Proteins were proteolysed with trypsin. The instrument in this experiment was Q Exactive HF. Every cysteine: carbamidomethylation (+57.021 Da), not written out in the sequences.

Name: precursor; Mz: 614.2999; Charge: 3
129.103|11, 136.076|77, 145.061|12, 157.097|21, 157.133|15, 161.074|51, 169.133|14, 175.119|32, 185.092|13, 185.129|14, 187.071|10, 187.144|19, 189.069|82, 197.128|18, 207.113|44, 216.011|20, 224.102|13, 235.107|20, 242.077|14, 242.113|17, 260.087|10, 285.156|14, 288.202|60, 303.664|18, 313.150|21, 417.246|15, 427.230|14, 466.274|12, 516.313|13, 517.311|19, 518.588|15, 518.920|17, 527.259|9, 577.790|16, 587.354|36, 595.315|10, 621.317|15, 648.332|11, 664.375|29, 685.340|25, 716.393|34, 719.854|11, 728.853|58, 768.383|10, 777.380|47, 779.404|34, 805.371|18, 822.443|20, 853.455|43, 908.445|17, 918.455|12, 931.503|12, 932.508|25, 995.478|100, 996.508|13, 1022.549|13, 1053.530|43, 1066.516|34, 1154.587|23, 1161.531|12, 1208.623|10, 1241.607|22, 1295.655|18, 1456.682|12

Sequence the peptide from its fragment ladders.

Charge 3+ and m/z 614.2999 put the neutral mass of the precursor at 1839.878 Da.

From a start of water plus a proton (19.018), the y ions read from the C-terminal end:
y1 175.119: +156.101 = R
y2 288.202: +113.083 = L/I
y3 417.246: +129.044 = E
y4 516.313: +99.067 = V
y5 587.354: +71.041 = A
y6 716.393: +129.039 = E
y7 853.455: +137.062 = H
y8 996.508: +143.053 = E(+14.02)
y9 1053.530: +57.022 = G
y10 1154.587: +101.057 = T
y11 1241.607: +87.020 = S
The last y ion falls 599.28 short of MH+, which corresponds to a stretch of undetermined residues

That gives {599.28}STGE(me)HEAVELR; these steps do not settle the rest. Read L as L or I.

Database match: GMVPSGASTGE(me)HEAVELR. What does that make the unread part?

599.28: GMVPSGA, 599.274 by calculation
Calculated mass 1839.879 Da; observed 1839.878 Da.

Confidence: 90%
Peaks accounted for:
| m/z | ion |
|---|---|
| 189.07 | b2 |
| 288.20 | y2 |
| 728.85 | y14++ |
| 161.07 | a2 |
| 777.38 | y15++ |
| 853.46 | y7 |
| 1053.53 | y9 |
| 587.35 | y5 |
| 716.39 | y6 |
| 175.12 | y1 |
| 685.34 | y13++ |
| 1154.59 | y10 |
| 1241.61 | y11 |
| 313.15 | int(PSGA) |
| 157.10 | int(PS-CO) |
| 197.13 | int(VP) |
| 242.11 | int(PSG) |
| 518.92 | y15+++ M+1 |
| 577.79 | y10++ |
| 621.32 | y11++ |
| 518.59 | y15+++ |
| 417.25 | y3 |
| 169.13 | int(VP-CO) |
| 427.23 | y7++ |
| 185.09 | int(PS) |
| 224.10 | int(PSG-H2O) |
| 996.51 | y8 |
| 516.31 | y4 |
| 145.06 | int(SG) |
| 719.85 | y14-H2O++ |
| 768.38 | y15-H2O++ |